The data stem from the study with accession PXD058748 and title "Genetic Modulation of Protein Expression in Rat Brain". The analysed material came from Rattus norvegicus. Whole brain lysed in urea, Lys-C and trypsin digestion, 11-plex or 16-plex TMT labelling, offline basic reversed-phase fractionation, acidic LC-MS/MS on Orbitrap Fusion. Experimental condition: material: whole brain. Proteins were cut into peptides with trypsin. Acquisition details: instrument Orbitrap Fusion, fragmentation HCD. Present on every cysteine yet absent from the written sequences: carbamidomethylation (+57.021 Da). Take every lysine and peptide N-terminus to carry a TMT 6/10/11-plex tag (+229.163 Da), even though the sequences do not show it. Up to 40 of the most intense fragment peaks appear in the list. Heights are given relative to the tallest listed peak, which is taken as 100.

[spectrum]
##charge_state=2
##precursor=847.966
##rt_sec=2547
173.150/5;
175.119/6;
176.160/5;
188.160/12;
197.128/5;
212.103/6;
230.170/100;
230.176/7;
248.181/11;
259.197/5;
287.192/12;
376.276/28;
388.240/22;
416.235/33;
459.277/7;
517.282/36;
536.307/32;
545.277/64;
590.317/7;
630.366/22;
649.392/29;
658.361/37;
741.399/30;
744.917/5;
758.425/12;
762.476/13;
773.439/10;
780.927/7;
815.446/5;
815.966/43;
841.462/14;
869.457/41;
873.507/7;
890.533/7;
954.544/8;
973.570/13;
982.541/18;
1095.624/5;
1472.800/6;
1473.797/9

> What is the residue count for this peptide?
Residue count: 10.

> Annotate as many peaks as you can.
376.276 [y1 +K] | 536.307 [y2 +C] | 649.392 [y3 +L] | 762.476 [y4 +I] | 890.533 [y5 +Q] | 287.192 [b1 +G] | 416.235 [b2 +E] | 545.277 [b3 +E] | 658.361 [b4 +L] | 873.507 [y5-17] | 973.570 [y6-64] | 741.399 [b5-64] | 869.457 [b6-64] | 982.541 [b7-64] | 1095.624 [b8-64] | 259.197 [a1] | 388.240 [a2] | 517.282 [a3] | 630.366 [a4] | 815.966 [precursor-64(2+)] | 230.170 [intact tag]

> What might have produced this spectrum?
GEELM[+15.9949]QILCK (firm, 99%)